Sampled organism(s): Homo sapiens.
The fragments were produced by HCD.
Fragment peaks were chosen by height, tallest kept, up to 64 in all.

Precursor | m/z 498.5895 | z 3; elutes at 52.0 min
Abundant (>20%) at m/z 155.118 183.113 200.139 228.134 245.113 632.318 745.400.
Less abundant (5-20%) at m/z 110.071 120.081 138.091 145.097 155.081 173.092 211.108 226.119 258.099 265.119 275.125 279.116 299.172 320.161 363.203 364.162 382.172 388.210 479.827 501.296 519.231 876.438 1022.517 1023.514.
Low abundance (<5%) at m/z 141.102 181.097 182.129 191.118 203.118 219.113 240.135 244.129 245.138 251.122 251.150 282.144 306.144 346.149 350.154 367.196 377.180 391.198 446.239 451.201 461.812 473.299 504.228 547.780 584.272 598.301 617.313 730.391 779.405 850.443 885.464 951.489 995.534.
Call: NLATAFMIIHHPE (99%)
PTMs: none | Molecular formula: C68H104N18O18S | Theoretical neutral mass: 1492.7497 Da | Precursor error: -2.0 ppm | Explained intensity: 76% | Protein match: Beta-taxilin (TXLNB, Q8N3L3) | Position in protein: 502-514 | Taxon: Homo sapiens | Precursor neutral mass: 1492.747 Da | Residues whose order the peaks leave open: N1-L2, P12-E13
What each peak is: {"a2": 200.139, "y2": 245.113, "y5": 632.318, "b2": 228.134, "y6": 745.400, "y4": 519.231, "int. HH": 275.125, "y3": 382.172, "int. IHH": 388.210, "y7": 876.438, "int. ATA-H2O": 226.119, "imm. F": 120.081, "int. IIHH": 501.296, "y8": 1023.514, "b3": 299.172, "int. AT": 173.092, "int. TAF": 320.161, "int. AT-H2O": 155.081, "imm. H": 110.071, "y3-H2O": 364.162, "int. FM": 279.116, "int. AT-CO": 145.097, "b2-NH3": 211.108, "int. ATAF": 391.198, "int. AF": 219.113, "int. FM-CO": 251.122, "int. AF-CO": 191.118, "int. IH": 251.150, "b3-NH3": 282.144, "int. TAFM": 451.201, "y10++": 598.301, "int. AFM": 350.154, "y9++": 547.780, "int. ATA": 244.129}